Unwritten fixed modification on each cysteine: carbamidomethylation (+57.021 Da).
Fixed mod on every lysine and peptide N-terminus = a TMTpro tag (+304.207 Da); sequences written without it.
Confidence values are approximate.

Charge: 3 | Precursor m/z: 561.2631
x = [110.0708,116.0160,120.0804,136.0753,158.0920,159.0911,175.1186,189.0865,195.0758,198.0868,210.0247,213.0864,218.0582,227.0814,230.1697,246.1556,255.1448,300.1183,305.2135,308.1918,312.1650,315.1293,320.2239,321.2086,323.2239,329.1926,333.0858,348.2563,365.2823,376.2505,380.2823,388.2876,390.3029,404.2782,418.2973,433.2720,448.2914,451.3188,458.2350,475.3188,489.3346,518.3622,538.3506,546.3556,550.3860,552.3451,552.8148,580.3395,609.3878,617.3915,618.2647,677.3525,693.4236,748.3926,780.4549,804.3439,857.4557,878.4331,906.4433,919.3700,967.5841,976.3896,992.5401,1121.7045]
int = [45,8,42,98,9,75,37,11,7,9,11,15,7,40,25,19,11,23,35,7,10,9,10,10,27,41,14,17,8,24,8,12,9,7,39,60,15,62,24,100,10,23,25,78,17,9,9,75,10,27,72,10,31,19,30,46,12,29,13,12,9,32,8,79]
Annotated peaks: y1 +R = 175.12, y3 +GP = 329.19, y4 +E = 458.24, y5 +C = 618.26, y6 +W = 804.34, y7 +D = 919.37, y8 +G = 976.39, b1 +L = 418.30, b2 +G = 475.32, b3 +A = 546.36, b6 +CGD = 878.43, y1-NH3 = 158.09, y2-NH3 = 255.14, y3-NH3 = 312.17, a1 = 390.30, a3 = 518.36, int CGD = 333.09, imm(W) = 159.09, whole tag = 305.21
Call: LGACGDWCEGPR
Estimated probability: 99%
Molecular formula: C64[13C]7H109N19[15N]2O22S2
Monoisotopic mass: 1680.7673 Da
Cleavages seen: 10 of 11
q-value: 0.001

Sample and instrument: Digestion of the proteins employed trypsin. The instrument in this experiment was Orbitrap Exploris 480. Fragments with a clear isotope pattern were recalculated as singly charged ions.